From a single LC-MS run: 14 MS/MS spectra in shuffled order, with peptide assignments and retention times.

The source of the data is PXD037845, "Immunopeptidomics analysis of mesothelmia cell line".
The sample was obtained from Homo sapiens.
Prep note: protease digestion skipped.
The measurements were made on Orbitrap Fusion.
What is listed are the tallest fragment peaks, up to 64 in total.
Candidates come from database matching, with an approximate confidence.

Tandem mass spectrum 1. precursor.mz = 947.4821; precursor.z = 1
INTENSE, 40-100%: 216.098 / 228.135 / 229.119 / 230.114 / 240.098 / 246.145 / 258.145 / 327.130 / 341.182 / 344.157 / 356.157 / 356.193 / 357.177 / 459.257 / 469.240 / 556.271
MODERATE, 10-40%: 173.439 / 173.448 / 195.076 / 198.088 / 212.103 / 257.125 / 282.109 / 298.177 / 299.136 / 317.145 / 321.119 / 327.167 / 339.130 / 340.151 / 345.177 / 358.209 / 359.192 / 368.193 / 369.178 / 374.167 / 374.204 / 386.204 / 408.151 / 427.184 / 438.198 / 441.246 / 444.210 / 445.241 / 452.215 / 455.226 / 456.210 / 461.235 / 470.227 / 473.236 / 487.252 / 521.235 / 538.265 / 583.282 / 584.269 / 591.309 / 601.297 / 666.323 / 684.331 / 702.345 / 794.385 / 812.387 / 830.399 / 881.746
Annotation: y2 246.145 | y3 374.204 | y4 461.235 | b2 230.114 | b3 317.145 | b4 374.167 | b5 487.252 | b7 702.345 | b8 830.399 | y2-H2O 228.135 | y3-H2O 356.193 | y4-NH3 444.210 | b4-H2O 356.157 | b5-H2O 469.240 | b5-NH3 470.227 | b6-H2O 556.271 | b7-H2O 684.331 | b8-H2O 812.387 | a5 459.257 | int SGL 258.145 | int SQQ 344.157 | int SGLS 345.177 | int QSGL 386.204
Candidate peptides:
#1 TQSGLSQQV, 99%
RT (min): 32.9

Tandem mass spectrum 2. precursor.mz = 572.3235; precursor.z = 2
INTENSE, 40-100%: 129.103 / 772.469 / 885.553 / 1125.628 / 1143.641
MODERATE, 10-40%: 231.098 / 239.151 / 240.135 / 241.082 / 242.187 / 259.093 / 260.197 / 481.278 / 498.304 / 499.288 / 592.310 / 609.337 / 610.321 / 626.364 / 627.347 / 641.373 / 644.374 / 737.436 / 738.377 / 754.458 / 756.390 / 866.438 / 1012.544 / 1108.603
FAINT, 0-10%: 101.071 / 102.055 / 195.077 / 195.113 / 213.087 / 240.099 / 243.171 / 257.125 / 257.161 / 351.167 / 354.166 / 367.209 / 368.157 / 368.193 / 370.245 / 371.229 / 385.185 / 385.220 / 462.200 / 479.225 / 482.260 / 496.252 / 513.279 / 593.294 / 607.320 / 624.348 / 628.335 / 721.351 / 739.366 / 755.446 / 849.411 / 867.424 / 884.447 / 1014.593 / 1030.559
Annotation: y2 260.197 | y5 644.374 | y6 772.469 | y7 885.553 | y8 1014.593 | b2 259.093 | b5 628.335 | b6 756.390 | b7 884.447 | b8 1012.544 | y2-H2O 242.187 | y2-NH3 243.171 | y3-H2O 370.245 | y3-NH3 371.229 | y4-H2O 498.304 | y4-NH3 499.288 | y5-NH3 627.347 | y6-NH3 755.446 | b2-H2O 241.082 | b3-H2O 354.166 | b4-H2O 482.260 | b5-H2O 610.321 | b6-H2O 738.377 | b6-NH3 739.366 | b7-H2O 866.438 | b7-NH3 867.424 | a1 102.055 | a2 231.098 | prec 1143.641 | int QQ 257.125 | int KQ 257.161 | int QQQ 385.185 | int KQQ 385.220 | int KQQQ 513.279 | imm(Q) 101.071
Candidate peptides:
#1 EELKQQQKL, 99%
RT (min): 21.8

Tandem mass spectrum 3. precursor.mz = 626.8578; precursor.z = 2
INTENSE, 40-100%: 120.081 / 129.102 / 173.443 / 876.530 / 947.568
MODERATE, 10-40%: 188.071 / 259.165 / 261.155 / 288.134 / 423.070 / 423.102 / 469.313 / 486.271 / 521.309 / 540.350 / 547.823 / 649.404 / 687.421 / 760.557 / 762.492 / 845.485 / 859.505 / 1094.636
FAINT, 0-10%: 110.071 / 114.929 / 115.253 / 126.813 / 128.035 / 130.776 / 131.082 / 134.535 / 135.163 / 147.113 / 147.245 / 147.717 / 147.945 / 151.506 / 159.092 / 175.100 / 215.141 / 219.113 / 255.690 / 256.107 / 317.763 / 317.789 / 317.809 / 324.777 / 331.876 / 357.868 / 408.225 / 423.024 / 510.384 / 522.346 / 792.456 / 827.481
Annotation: y1 147.113 | y2 261.155 | y3 408.225 | y4 521.309 | y5 649.404 | y6 762.492 | y7 876.530 | y8 947.568 | y9 1094.636 | y9(2+) 547.823 | b8 845.485 | y1-H2O 129.102 | y7-NH3 859.505 | b3-H2O 288.134 | b8-H2O 827.481 | a2 131.082 | int FA 219.113 | int NIKL 469.313 | imm(F) 120.081
Candidate peptides:
#1 GTFANIKLFNK, 99%
RT (min): 100.8

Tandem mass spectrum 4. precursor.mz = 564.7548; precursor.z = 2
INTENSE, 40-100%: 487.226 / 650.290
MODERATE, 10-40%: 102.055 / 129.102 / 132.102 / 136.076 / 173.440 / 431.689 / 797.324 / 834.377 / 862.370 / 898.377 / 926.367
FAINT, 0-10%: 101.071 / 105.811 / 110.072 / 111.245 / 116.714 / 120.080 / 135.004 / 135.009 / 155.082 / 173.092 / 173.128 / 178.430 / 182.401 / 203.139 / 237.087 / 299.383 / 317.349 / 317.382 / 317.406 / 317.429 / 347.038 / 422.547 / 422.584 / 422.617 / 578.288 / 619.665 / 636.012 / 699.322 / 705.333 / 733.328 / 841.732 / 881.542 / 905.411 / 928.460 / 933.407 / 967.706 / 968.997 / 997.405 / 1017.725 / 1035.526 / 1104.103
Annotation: y1 132.102 | y2 203.139 | b4 487.226 | b5 650.290 | b6 797.324 | b7 926.367 | b8 997.405 | b6-CH4SO 733.328 | b7-CH4SO 862.370 | b8-CH4SO 933.407 | a7 898.377 | imm(Q) 101.071 | imm(E) 102.055 | imm(Y) 136.076
Candidate peptides:
#1 RQSDYM[+15.9949]EAL, 99%
RT (min): 32.9

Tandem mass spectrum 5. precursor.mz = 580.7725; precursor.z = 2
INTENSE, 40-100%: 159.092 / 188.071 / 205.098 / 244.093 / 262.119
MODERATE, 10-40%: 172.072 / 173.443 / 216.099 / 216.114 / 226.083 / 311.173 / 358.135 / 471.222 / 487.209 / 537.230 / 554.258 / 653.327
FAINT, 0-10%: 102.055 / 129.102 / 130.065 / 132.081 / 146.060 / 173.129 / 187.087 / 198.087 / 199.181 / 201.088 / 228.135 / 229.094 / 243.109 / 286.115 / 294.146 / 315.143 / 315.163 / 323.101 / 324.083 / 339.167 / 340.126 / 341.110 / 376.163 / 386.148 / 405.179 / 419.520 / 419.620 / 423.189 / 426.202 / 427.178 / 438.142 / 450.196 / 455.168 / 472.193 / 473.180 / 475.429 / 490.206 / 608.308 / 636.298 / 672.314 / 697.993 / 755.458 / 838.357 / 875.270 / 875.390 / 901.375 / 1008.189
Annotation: y1 205.098 | y2 262.119 | y4 376.163 | y5 490.206 | b2 244.093 | b3 358.135 | b4 471.222 | y1-H2O 187.087 | y5-NH3 473.180 | y7-H2O 672.314 | b2-H2O 226.083 | b3-H2O 340.126 | b3-NH3 341.110 | b5-H2O 554.258 | b6-H2O 653.327 | a2 216.099 | int NG 172.072 | int NL 228.135 | int NGG 229.094 | int NGGG 286.115 | imm(E) 102.055 | imm(W) 159.092
Candidate peptides:
#1 NENLTVNGGGW, 99%
RT (min): 63.0

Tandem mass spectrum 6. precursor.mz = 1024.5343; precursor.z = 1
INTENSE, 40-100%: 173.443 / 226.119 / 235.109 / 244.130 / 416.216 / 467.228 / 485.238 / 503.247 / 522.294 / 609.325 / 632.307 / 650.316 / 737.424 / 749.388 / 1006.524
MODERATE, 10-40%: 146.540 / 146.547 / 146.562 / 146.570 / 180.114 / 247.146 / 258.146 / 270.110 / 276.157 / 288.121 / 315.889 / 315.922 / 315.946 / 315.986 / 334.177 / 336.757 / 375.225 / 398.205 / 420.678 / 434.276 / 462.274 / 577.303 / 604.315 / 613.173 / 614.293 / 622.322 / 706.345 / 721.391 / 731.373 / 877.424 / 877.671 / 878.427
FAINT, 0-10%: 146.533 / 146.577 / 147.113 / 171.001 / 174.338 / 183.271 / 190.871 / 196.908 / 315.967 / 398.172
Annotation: y1 147.113 | y2 276.157 | y3 375.225 | y4 522.294 | y5 609.325 | y6 737.424 | b3 288.121 | b4 416.216 | b5 503.247 | b6 650.316 | b7 749.388 | b8 878.427 | y2-H2O 258.146 | b4-H2O 398.205 | b5-H2O 485.238 | b6-H2O 632.307 | b7-H2O 731.373 | a6 622.322 | a7 721.391 | prec-H2O 1006.524 | int SF 235.109 | int DK 244.130 | int FV 247.146 | int SFV 334.177 | int KSFV 462.274
Candidate peptides:
#1 ATDKSFVEK, 99%
RT (min): 20.6

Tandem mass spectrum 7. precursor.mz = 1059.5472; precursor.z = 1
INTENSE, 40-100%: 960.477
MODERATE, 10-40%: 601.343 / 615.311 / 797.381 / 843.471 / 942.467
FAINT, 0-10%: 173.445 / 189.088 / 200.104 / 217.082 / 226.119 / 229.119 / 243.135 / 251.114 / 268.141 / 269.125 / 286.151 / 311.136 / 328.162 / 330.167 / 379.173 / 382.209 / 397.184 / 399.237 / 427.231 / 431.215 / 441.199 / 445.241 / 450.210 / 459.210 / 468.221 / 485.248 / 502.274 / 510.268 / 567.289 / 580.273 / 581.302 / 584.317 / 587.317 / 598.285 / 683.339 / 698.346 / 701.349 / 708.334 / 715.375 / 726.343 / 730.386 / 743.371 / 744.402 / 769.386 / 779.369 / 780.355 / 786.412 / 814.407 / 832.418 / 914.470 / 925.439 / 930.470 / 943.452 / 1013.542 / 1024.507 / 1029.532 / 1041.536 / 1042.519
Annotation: y4 445.241 | y5 601.343 | y6 730.386 | y7 843.471 | b2 217.082 | b3 330.167 | b4 459.210 | b5 615.311 | b6 743.371 | b7 814.407 | b8 942.467 | y4-H2O 427.231 | y5-NH3 584.317 | b4-H2O 441.199 | b5-NH3 598.285 | b6-NH3 726.343 | b7-NH3 797.381 | b8-NH3 925.439 | a2 189.088 | a4 431.215 | a5 587.317 | a6 715.375 | a7 786.412 | a8 914.470 | prec-H2O 1041.536 | prec-NH3 1042.519 | int QA 200.104 | int EI 243.135 | int ER-H2O 268.141 | int ER 286.151 | int QAQ 328.162 | int IER 399.237 | int ERQA 485.248
Candidate peptides:
#1 SEIERQAQV, 99%
RT (min): 25.9

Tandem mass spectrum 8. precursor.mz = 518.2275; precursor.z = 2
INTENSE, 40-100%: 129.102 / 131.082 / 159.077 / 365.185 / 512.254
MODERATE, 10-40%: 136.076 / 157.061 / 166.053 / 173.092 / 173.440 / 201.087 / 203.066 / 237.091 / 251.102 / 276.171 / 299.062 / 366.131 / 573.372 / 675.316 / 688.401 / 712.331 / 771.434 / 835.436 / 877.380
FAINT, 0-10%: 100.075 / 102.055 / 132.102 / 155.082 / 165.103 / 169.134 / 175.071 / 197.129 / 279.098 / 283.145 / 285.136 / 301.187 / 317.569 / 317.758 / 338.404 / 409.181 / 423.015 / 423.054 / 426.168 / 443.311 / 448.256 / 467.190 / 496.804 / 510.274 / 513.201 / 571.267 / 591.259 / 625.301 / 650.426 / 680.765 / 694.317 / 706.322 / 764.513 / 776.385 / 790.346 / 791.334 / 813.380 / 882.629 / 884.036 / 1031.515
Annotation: y1 166.053 | y2 237.091 | y3 365.185 | y4 512.254 | y5 675.316 | y6 790.346 | y7 877.380 | b2 159.077 | y1-CH4SO 102.055 | y2-CH4SO 173.092 | y3-CH4SO 301.187 | y4-CH4SO 448.256 | y7-CH4SO 813.380 | a2 131.082 | int SD-CO 175.071 | int SD 203.066 | int DY-CO 251.102 | int FK 276.171 | int DY 279.098 | int SDY 366.131 | int DYF 426.168 | int YFKA 510.274 | int SDYF 513.201 | imm(Y) 136.076
Candidate peptides:
#1 SASDYFKAM[+15.9949], 99%
RT (min): 38.2

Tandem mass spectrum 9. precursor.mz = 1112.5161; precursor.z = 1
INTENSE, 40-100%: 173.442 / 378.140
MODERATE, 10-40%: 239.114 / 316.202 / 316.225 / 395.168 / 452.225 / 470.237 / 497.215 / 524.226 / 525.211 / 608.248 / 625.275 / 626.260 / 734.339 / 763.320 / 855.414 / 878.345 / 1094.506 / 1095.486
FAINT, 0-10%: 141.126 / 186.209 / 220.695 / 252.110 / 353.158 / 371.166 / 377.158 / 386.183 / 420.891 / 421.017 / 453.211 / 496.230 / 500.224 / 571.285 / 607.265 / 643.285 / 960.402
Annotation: y4 470.237 | y5 571.285 | y7 855.414 | b3 395.168 | b5 643.285 | y4-H2O 452.225 | y4-NH3 453.211 | b4-H2O 524.226 | b4-NH3 525.211 | b5-H2O 625.275 | b5-NH3 626.260 | b6-NH3 763.320 | prec-H2O 1094.506 | prec-NH3 1095.486 | int TH 239.114 | int HN 252.110 | int THN 353.158 | int HFT 386.183 | int FTHN 500.224
Candidate peptides:
#1 QEHFTHNTV, 99%
RT (min): 22.3

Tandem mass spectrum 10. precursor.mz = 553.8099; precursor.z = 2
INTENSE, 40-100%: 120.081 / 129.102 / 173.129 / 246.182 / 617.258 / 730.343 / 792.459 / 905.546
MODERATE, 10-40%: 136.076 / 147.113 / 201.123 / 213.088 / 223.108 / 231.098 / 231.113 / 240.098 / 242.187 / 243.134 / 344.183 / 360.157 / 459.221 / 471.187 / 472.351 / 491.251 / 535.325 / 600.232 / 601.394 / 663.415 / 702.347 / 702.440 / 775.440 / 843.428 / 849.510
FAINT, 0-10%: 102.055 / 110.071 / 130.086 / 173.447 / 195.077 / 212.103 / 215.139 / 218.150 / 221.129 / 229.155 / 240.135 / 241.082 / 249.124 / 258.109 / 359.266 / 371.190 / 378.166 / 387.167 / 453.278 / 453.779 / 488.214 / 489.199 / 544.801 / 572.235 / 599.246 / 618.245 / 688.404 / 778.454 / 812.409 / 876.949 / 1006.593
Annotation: y2 246.182 | y3 359.266 | y4 472.351 | y5 601.394 | y6 702.440 | y7 849.510 | b2 258.109 | y2-NH3 229.155 | b2-H2O 240.098 | b2-NH3 241.082 | b3-H2O 387.167 | b4-H2O 488.214 | b4-NH3 489.199 | b5-H2O 617.258 | b5-NH3 618.245 | b6-H2O 730.343 | b7-H2O 843.428 | prec-H2O(2+) 544.801 | int TEL 344.183 | int EFT-H2O 360.157 | int EFT 378.166 | int FTEL 491.251 | imm(E) 102.055 | imm(F) 120.081
Candidate peptides:
#1 QEFTELLKV, 99%
RT (min): 75.7

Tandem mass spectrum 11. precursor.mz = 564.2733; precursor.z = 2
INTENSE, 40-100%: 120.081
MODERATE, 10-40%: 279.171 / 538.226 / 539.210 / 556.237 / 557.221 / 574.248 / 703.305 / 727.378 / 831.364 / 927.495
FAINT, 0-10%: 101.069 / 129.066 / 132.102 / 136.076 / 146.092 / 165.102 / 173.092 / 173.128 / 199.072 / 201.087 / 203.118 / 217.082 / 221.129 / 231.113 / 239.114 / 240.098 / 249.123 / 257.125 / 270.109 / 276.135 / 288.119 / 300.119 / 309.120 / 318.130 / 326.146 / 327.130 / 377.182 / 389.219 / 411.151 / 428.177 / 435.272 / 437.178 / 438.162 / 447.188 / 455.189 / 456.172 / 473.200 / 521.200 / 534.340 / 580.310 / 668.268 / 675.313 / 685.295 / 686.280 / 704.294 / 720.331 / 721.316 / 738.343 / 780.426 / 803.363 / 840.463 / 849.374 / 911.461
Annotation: y1 132.102 | y2 279.171 | b2 257.125 | b4 473.200 | b5 574.248 | b6 721.316 | b7 849.374 | y3-H2O 389.219 | b2-H2O 239.114 | b2-NH3 240.098 | b3-H2O 326.146 | b3-NH3 327.130 | b4-H2O 455.189 | b4-NH3 456.172 | b5-H2O 556.237 | b5-NH3 557.221 | b6-H2O 703.305 | b6-NH3 704.294 | b7-H2O 831.364 | a1 101.069 | int SE-H2O 199.072 | int SE 217.082 | int TF-CO 221.129 | int TF-H2O 231.113 | int TF 249.123 | int FQ 276.135 | int SET-H2O 300.119 | int SET 318.130 | int TFQ 377.182 | imm(F) 120.081
Candidate peptides:
#1 QQSETFQFL, 99%
Likely interfering peptide: AESLYEIRF/2 at m/z 564.29, with b2 201.087 | b3 288.119 | y3 435.272 | y5 727.378 | y6 840.463 | y7 927.495
RT (min): 82.4

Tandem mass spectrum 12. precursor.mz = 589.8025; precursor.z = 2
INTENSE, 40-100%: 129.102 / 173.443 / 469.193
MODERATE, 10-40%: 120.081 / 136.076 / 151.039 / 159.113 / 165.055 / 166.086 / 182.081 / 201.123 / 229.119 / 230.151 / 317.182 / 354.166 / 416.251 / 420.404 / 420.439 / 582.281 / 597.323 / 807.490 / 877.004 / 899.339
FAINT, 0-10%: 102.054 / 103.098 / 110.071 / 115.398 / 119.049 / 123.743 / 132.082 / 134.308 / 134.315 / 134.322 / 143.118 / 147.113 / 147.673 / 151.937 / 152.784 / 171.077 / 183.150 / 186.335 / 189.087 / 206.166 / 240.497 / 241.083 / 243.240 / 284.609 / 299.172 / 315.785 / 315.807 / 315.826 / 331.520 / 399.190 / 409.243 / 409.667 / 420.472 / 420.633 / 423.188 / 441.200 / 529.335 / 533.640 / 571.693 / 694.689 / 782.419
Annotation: y1 182.081 | y3 409.243 | y5 597.323 | b2 241.083 | b3 354.166 | b4 469.193 | b5 582.281 | a4 441.200 | int STK-H2O 299.172 | int STK 317.182 | int STKV 416.251 | imm(E) 102.054 | imm(Y) 136.076
Candidate peptides:
#1 [-17.0265]-QELDLSTKVY, 99%
RT (min): 77.4

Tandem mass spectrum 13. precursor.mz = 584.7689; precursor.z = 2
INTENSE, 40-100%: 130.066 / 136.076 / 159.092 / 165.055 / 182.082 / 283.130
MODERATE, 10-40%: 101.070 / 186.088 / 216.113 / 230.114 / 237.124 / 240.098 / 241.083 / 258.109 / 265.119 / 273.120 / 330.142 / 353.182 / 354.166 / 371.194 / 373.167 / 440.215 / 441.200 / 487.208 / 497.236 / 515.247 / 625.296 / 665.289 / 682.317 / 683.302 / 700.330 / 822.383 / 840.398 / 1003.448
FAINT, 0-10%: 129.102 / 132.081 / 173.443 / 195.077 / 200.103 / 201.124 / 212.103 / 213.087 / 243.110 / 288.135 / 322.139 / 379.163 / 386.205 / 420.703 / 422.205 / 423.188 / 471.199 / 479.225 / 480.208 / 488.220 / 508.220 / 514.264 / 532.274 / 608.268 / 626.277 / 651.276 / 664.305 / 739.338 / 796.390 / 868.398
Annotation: y1 182.082 | y2 283.130 | b2 258.109 | b3 371.194 | b5 515.247 | b7 700.330 | y2-H2O 265.119 | y4-H2O 508.220 | b2-H2O 240.098 | b2-NH3 241.083 | b3-H2O 353.182 | b3-NH3 354.166 | b4-H2O 440.215 | b4-NH3 441.200 | b5-H2O 497.236 | b6-H2O 625.296 | b6-NH3 626.277 | b7-H2O 682.317 | b7-NH3 683.302 | b8-H2O 868.398 | a1 101.070 | a2 230.114 | int GQ 186.088 | int LS 201.124 | int GQG 243.110 | int SGQ 273.120 | int WT 288.135 | int SGQG 330.142 | int LSGQ 386.205 | imm(Y) 136.076 | imm(W) 159.092
Candidate peptides:
#1 QELSGQGWTY, 99%
RT (min): 64.0

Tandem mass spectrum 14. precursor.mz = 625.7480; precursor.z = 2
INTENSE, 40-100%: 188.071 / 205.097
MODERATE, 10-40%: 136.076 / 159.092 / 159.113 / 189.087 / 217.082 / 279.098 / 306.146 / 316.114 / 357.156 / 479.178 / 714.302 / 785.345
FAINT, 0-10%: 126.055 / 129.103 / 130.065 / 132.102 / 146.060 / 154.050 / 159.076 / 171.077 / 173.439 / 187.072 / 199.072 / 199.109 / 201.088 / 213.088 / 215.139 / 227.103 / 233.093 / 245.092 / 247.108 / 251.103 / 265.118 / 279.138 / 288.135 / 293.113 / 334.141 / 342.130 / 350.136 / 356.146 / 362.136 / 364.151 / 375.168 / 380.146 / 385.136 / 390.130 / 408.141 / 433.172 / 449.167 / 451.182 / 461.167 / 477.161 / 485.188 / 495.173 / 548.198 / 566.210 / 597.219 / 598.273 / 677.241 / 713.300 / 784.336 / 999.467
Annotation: y1 205.097 | y2 306.146 | b2 217.082 | b3 380.146 | b4 495.173 | b5 566.210 | y2-H2O 288.135 | y3-H2O 375.168 | b2-H2O 199.072 | b3-H2O 362.136 | b4-H2O 477.161 | b5-H2O 548.198 | b6-H2O 677.241 | a2 189.087 | int DAE 316.114 | int YDA 350.136 | int AEY 364.151 | int EYD-H2O 390.130 | int EYD 408.141 | int AEYS 451.182 | int EYDA 479.178 | imm(Y) 136.076 | imm(W) 159.092
Candidate peptides:
#1 SEYDAEYSTW, 99%
RT (min): 69.6